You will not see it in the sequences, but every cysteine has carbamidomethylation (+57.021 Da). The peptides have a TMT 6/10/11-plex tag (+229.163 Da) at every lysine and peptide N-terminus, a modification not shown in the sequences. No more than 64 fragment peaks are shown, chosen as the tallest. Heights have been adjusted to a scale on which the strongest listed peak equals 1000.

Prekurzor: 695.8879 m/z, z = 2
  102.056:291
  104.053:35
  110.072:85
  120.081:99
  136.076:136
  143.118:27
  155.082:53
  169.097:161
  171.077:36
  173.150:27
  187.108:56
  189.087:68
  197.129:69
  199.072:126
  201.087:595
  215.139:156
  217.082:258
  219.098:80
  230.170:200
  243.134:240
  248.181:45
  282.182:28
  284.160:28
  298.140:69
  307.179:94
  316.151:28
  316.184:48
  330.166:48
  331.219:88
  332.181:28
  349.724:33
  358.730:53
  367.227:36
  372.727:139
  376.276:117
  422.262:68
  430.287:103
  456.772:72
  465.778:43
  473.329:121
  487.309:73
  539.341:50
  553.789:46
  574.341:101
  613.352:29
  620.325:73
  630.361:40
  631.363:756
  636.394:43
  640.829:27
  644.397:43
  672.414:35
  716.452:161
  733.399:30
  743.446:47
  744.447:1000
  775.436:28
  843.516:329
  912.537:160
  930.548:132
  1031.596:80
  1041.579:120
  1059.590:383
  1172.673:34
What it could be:
1. TVGSGIVSEIEA (prob. 99%)
Mods: only the fixed ones | Elemental formula: C57[13C]4H104N13[15N]O22 | Calculated mass: 1389.7554 Da | Error: +4.2 ppm | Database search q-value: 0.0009 | Observed mass: 1389.761 Da | Order taken from the database: E11-A12
Fragment ions:
imm(E)	102.056
internal VS-H2O	169.097
internal VS	187.108
internal SE-CO	189.087
internal SE-H2O	199.072
y2-H2O	201.087
internal EI-CO	215.139
internal SE	217.082
y2	219.098
cleaved tag	230.170
internal EI	243.134
internal VSE-H2O	298.140
internal VSE	316.151
internal SEI	330.166
b1	331.219
y3	332.181
b2	430.287
b3	487.309
b4	574.341
b5-H2O	613.352
b5	631.363
a6	716.452
b6	744.447
b7	843.516
b8-H2O	912.537
b8	930.548
a9	1031.596
b9-H2O	1041.579
b9	1059.590
b10	1172.673

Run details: Digestion was done with trypsin. For these measurements the instrument was Q Exactive and fragmentation was done by HCD.